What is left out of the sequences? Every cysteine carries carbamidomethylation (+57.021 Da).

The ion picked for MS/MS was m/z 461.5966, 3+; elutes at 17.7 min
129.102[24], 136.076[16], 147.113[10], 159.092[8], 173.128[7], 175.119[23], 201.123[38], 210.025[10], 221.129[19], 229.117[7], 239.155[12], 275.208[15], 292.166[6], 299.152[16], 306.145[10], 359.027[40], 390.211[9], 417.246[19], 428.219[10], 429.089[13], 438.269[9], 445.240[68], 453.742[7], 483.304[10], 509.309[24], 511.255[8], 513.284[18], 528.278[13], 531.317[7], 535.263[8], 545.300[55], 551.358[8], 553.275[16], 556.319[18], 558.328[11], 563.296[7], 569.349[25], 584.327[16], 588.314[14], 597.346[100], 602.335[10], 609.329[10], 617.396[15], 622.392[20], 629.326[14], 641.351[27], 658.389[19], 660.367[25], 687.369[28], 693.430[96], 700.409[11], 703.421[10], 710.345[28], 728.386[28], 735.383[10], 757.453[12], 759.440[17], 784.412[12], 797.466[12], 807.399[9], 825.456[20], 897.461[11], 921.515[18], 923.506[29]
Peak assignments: 147.113 (y1), 445.240 (y4), 558.328 (y5), 687.369 (y6), 483.304 (b4), 597.346 (b5), 825.456 (b7), 129.102 (y1-18), 921.515 (b8-17), 569.349 (a5), 797.466 (a7)
Proposed peptides:
1. LRVNNVEIPNSK (almost certain, 99%)
Theoretical neutral mass: 1381.7678 Da | Explained intensity: 26% | Species: Chlamydomonas reinhardtii | Neutral mass: 1381.768 Da

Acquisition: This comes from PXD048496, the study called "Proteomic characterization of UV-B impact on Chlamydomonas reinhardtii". The analysed material came from Chlamydomonas reinhardtii. Sample conditions: material: cells, membrane-enriched pellet; treatment: UV-B; time: 16 h; medium: High Salt Medium. The peptides result from digestion with trypsin. Spectrometer: Q Exactive HF.